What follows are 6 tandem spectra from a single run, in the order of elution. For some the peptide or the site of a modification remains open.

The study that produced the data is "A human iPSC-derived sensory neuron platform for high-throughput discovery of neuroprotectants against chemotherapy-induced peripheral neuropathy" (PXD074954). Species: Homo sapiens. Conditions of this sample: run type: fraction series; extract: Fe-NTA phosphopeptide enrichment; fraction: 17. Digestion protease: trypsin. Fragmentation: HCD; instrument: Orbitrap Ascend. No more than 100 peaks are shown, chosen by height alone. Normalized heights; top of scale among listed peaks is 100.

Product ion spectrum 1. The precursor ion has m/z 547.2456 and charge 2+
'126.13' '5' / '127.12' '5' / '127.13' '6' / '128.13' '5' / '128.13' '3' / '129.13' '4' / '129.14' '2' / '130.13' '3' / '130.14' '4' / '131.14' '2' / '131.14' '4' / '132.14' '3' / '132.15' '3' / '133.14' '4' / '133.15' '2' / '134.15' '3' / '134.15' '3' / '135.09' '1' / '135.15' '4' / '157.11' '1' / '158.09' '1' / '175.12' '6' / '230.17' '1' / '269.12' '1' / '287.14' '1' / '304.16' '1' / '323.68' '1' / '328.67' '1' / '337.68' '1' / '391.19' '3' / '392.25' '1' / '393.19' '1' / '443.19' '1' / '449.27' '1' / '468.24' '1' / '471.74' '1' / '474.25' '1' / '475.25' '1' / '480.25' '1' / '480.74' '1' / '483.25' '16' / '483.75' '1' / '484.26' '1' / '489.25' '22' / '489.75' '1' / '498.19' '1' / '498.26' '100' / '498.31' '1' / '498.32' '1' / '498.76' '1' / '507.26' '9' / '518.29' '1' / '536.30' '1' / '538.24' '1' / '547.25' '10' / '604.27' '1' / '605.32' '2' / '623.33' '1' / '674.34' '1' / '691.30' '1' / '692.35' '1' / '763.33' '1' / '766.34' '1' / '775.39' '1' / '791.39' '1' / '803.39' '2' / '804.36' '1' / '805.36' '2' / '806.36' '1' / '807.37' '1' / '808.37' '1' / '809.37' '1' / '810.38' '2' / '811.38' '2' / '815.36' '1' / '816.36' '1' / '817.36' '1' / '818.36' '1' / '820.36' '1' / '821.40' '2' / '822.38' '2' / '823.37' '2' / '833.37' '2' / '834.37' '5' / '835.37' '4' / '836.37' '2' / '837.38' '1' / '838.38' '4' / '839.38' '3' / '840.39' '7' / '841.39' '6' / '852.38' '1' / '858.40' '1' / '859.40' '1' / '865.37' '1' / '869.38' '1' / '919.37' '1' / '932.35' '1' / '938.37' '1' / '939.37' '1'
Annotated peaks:
y1 +R	175.12
y2 +E	304.16
y3 +S	391.19
b1 +(+304.21)-S	392.25
b2 +G	449.27
b3 +S	536.30
b6 +S(+79.97)SE	919.37
y1-H2O	157.11
y1-NH3	158.09
y2-NH3	287.14
y6-H3PO4	604.27
b3-H2O	518.29
b4-H3PO4	605.32
b5-H3PO4	692.35
b6-H3PO4	821.40
parent-H3PO4 2+	498.26
parent-H2O 2+	538.24
parent 2+	547.25
reporter ion	126.13
reporter ion	127.12
reporter ion	127.13
reporter ion	128.13
reporter ion	128.13
reporter ion	129.13
reporter ion	129.14
reporter ion	130.13
reporter ion	130.14
reporter ion	131.14
reporter ion	131.14
reporter ion	132.14
reporter ion	132.15
reporter ion	133.14
reporter ion	133.15
reporter ion	134.15
reporter ion	134.15
reporter ion	135.15
parent-H3PO4 2+ iso1	498.76
Candidate: (+304.21)-SGSS(+79.97)SER
Confidence: 50%
Next best: (+304.21)-SGS(+79.97)SSER, 45%
Positional isomers that this scan does not fully resolve.

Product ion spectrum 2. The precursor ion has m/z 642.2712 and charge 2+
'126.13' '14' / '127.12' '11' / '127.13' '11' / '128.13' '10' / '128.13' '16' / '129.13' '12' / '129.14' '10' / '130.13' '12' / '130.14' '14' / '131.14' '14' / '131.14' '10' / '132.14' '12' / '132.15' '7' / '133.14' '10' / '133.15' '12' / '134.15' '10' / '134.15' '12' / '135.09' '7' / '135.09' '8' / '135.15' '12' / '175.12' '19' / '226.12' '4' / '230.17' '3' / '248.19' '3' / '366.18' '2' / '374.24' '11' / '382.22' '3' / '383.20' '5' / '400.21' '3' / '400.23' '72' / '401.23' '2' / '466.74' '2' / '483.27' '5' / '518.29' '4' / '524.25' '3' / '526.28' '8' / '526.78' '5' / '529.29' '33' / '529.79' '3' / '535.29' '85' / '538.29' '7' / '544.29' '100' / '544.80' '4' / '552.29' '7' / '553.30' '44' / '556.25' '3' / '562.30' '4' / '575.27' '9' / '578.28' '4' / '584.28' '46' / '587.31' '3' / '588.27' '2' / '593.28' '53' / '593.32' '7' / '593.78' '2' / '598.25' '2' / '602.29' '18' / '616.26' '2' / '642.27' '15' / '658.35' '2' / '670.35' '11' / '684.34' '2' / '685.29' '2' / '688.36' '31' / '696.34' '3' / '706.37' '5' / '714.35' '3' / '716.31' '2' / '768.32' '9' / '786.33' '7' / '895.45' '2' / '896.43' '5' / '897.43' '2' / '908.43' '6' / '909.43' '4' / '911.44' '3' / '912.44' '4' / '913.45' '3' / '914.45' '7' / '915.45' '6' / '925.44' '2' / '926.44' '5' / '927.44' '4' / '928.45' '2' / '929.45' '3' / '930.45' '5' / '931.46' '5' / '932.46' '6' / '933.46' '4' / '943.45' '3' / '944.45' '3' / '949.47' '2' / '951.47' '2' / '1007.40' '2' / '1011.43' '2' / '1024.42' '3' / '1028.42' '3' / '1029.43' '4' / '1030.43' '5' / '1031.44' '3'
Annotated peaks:
y1 +R	175.12
y3 +PQ	400.23
b3 +(+304.21)-S(+79.97)GS	616.26
y3-H2O	382.22
y3-NH3	383.20
y4-H3PO4	483.27
y7-H3PO4	714.35
b3-H3PO4	518.29
b3-H2O	598.25
b4-H2O	685.29
b5-H3PO4	786.33
b7-H3PO4	1011.43
a3	588.27
parent-H3PO4 2+	593.28
parent 2+	642.27
reporter ion	126.13
reporter ion	127.12
reporter ion	127.13
reporter ion	128.13
reporter ion	128.13
reporter ion	129.13
reporter ion	129.14
reporter ion	130.13
reporter ion	130.14
reporter ion	131.14
reporter ion	131.14
reporter ion	132.14
reporter ion	132.15
reporter ion	133.14
reporter ion	133.15
reporter ion	134.15
reporter ion	134.15
reporter ion	135.15
y3 iso1	401.23
parent-H3PO4 2+ iso1	593.78
Candidate: (+304.21)-S(+79.97)GSST(+79.97)PQR
Confidence: 85%
Next best: (+304.21)-S(+79.97)GSS(+79.97)TPQR, 10%
Positional isomers that this scan does not fully resolve.

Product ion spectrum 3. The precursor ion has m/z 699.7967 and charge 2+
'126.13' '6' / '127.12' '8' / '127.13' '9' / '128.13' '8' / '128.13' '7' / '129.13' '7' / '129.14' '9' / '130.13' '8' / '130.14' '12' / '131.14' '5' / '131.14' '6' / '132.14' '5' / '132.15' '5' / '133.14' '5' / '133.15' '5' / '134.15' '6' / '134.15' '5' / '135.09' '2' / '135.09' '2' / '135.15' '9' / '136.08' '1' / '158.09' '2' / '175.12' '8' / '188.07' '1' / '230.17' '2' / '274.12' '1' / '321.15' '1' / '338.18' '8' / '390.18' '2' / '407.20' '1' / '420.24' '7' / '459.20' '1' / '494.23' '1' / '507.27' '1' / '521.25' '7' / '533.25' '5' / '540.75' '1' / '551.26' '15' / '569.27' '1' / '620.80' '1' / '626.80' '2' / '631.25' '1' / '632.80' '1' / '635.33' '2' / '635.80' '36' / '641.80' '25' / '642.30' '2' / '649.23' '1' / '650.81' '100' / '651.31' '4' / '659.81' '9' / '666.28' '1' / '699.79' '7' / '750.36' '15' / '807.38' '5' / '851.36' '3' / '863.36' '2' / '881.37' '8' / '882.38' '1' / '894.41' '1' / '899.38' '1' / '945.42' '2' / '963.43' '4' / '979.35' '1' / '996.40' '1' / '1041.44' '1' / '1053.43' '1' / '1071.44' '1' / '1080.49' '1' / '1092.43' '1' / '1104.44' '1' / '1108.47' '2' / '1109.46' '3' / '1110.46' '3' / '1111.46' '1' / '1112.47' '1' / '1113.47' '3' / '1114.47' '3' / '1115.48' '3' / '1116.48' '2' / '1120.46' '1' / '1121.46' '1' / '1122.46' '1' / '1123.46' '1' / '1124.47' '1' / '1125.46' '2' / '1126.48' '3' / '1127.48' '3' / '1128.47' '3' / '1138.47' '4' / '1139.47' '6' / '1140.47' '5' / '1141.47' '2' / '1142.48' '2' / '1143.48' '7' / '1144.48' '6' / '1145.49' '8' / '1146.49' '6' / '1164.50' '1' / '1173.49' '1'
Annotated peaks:
y1 +R	175.12
y2 +Y	338.18
y5 +GSS(+79.97)	649.23
y8 +SQD	979.35
b1 +(+304.21)-D	420.24
b2 +S	507.27
b3 +Q	635.33
b4 +D	750.36
b5 +G	807.38
b6 +S	894.41
y1-NH3	158.09
y2-NH3	321.15
y3-H3PO4	407.20
y4-H3PO4	494.23
y5-H3PO4	551.26
y6-H3PO4	666.28
y8-H3PO4	881.37
b7-H3PO4	963.43
parent-H3PO4 2+	650.81
parent 2+	699.79
immonium Y	136.08
reporter ion	126.13
reporter ion	127.12
reporter ion	127.13
reporter ion	128.13
reporter ion	128.13
reporter ion	129.13
reporter ion	129.14
reporter ion	130.13
reporter ion	130.14
reporter ion	131.14
reporter ion	131.14
reporter ion	132.14
reporter ion	132.15
reporter ion	133.14
reporter ion	133.15
reporter ion	134.15
reporter ion	134.15
reporter ion	135.15
parent-H3PO4 2+ iso1	651.31
y8-H3PO4 iso1	882.38
Candidate: (+304.21)-DSQDGSS(+79.97)YR
Confidence: 90%
Next best: (+304.21)-DSQDGS(+79.97)SYR, 10%
Positional isomers that this scan does not fully resolve.

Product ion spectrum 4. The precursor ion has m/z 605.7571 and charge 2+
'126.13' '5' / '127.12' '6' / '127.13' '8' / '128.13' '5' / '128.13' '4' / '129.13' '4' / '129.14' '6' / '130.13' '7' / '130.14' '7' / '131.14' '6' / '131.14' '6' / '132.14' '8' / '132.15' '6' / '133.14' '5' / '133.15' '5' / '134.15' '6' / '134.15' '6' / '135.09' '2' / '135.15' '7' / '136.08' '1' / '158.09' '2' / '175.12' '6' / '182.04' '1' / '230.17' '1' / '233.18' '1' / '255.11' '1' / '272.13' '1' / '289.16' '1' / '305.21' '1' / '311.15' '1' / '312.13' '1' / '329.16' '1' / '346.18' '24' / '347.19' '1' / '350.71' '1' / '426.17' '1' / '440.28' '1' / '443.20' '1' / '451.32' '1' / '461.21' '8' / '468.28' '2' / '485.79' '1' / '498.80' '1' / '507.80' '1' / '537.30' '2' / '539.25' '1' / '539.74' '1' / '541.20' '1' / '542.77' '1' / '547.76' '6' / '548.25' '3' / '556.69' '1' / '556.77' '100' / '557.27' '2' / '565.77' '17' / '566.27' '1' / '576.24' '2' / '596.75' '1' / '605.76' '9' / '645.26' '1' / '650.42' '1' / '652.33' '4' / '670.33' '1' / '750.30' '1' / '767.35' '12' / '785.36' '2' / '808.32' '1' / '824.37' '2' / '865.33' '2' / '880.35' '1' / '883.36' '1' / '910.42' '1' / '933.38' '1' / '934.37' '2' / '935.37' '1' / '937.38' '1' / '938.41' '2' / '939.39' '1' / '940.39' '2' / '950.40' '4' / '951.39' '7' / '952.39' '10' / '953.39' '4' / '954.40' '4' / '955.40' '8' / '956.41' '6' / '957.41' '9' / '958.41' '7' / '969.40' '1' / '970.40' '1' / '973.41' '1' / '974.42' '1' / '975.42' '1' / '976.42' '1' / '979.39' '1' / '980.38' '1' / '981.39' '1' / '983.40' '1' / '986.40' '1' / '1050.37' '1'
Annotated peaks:
y1 +R	175.12
y2 +N	289.16
y3 +G	346.18
y4 +D	461.21
y5 +D	576.24
b1 +(+304.21)-Y	468.28
b3 +S(+79.97)D	750.30
b4 +D	865.33
y1-NH3	158.09
y2-NH3	272.13
y3-NH3	329.16
y4-H2O	443.20
y6-H3PO4	645.26
b2-H3PO4	537.30
b3-H3PO4	652.33
b4-H3PO4	767.35
b5-H3PO4	824.37
b6-H3PO4	938.41
a1	440.28
parent-H3PO4 2+	556.77
parent-H2O 2+	596.75
parent 2+	605.76
immonium Y	136.08
whole tag	305.21
reporter ion	126.13
reporter ion	127.12
reporter ion	127.13
reporter ion	128.13
reporter ion	128.13
reporter ion	129.13
reporter ion	129.14
reporter ion	130.13
reporter ion	130.14
reporter ion	131.14
reporter ion	131.14
reporter ion	132.14
reporter ion	132.15
reporter ion	133.14
reporter ion	133.15
reporter ion	134.15
reporter ion	134.15
reporter ion	135.15
y3 iso1	347.19
parent-H3PO4 2+ iso1	557.27
Candidate: (+304.21)-YS(+79.97)DDGNR
Confidence: 99%

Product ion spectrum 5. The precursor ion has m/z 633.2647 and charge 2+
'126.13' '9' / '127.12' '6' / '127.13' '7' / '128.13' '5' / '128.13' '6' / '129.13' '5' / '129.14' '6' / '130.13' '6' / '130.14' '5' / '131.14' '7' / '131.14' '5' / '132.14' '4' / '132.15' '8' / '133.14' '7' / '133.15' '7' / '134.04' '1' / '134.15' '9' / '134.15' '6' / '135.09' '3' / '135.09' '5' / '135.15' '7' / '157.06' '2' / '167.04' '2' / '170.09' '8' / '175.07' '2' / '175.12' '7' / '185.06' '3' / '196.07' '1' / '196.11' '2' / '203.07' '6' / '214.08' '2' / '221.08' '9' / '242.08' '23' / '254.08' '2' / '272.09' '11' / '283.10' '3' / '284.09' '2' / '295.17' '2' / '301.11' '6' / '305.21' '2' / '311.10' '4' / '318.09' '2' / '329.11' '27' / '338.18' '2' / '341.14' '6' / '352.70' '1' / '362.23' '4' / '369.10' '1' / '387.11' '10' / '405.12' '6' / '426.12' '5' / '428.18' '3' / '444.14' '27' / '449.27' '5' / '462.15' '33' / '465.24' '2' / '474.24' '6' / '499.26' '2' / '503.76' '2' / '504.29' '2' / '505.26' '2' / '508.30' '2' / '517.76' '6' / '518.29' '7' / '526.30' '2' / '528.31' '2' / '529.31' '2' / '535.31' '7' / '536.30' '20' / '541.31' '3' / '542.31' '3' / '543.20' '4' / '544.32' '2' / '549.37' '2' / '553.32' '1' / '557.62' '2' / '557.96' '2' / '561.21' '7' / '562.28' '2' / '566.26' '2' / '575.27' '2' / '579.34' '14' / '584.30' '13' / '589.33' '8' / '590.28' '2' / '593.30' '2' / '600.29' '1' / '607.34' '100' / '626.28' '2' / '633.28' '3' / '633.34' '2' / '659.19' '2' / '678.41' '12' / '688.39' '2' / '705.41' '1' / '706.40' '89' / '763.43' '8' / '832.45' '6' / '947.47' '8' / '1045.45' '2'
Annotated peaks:
y2 +SD	221.08
y6	659.19
b1 +(+304.21)-G	362.23
b2 +S	449.27
b3 +S	536.30
b4 +A	607.34
b5 +V	706.40
b6 +G	763.43
b8 +S(+79.97)D	1045.45
y2-H2O	203.07
y3-H2O	318.09
y4-H3PO4	405.12
y5-H3PO4	462.15
y6-H3PO4	561.21
b3-H2O	518.29
b4-H2O	589.33
b5-H2O	688.39
b7-H3PO4	832.45
b8-H3PO4	947.47
a3	508.30
a4	579.34
a5	678.41
int. SS-H2O	157.06
int. SS	175.07
whole tag	305.21
reporter ion	126.13
reporter ion	127.12
reporter ion	127.13
reporter ion	128.13
reporter ion	128.13
reporter ion	129.13
reporter ion	129.14
reporter ion	130.13
reporter ion	130.14
reporter ion	131.14
reporter ion	131.14
reporter ion	132.14
reporter ion	132.15
reporter ion	133.14
reporter ion	133.15
reporter ion	134.15
reporter ion	134.15
reporter ion	135.15
Candidate: (+304.21)-GSSAVGS(+79.97)DSD
Confidence: 99%

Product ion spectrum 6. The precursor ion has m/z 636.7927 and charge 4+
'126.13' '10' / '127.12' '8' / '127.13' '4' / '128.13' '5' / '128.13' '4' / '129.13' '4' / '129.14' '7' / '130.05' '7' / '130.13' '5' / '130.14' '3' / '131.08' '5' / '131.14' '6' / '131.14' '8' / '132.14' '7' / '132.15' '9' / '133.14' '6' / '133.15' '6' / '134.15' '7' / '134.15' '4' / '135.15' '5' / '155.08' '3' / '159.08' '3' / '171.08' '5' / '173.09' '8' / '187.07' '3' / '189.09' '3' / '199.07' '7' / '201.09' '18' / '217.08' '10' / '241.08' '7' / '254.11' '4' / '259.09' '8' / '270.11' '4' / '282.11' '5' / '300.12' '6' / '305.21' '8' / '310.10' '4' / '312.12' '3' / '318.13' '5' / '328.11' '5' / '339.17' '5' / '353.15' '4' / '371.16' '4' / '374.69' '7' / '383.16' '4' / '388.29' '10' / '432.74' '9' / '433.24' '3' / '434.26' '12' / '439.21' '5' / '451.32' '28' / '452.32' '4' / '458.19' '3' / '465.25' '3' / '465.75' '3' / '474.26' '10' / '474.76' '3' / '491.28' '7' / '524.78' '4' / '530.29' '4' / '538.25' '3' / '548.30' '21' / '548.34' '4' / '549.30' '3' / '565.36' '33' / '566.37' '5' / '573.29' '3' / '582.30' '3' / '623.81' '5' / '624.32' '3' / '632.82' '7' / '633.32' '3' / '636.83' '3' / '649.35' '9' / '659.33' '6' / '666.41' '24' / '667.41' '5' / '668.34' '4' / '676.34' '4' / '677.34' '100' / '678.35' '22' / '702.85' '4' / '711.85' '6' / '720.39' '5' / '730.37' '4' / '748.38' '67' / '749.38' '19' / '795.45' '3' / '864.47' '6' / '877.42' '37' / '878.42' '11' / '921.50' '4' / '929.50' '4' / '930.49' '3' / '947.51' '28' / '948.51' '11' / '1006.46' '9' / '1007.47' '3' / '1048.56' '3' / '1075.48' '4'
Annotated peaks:
y1 +K(+304.21)	451.32
y2 +N	565.36
y3 +T	666.41
y4 +E	795.45
b1 +(+304.21)-E	434.26
b2 +G	491.28
b3 +G	548.30
b4 +E	677.34
b5 +A	748.38
b6 +E	877.42
b7 +E	1006.46
y2-NH3	548.34
y5-H3PO4	864.47
y5-H3PO4 2+	432.74
b3-H2O	530.29
b4-H2O	659.33
b5-H2O	730.37
b8-H2O	1075.48
a4	649.35
a5	720.39
int. SA-CO	131.08
int. AT-H2O	155.08
int. SA	159.08
int. AT	173.09
int. GE	187.07
int. ES-CO	189.09
int. ES-H2O	199.07
int. EA	201.09
int. ES	217.08
int. EE-H2O	241.08
int. EE	259.09
int. TDT-H2O	300.12
int. TDT	318.13
whole tag	305.21
reporter ion	126.13
reporter ion	127.12
reporter ion	127.13
reporter ion	128.13
reporter ion	128.13
reporter ion	129.13
reporter ion	129.14
reporter ion	130.13
reporter ion	130.14
reporter ion	131.14
reporter ion	131.14
reporter ion	132.14
reporter ion	132.15
reporter ion	133.14
reporter ion	133.15
reporter ion	134.15
reporter ion	134.15
reporter ion	135.15
y5-H3PO4 2+ iso1	433.24
y1 iso1	452.32
b3 iso1	549.30
y2 iso1	566.37
y3 iso1	667.41
b4 iso1	678.35
b5 iso1	749.38
b6 iso1	878.42
b7 iso1	1007.47
Candidate: (+304.21)-EGGEAEESATDTTS(+79.97)ETNK(+304.21)
Confidence: 95%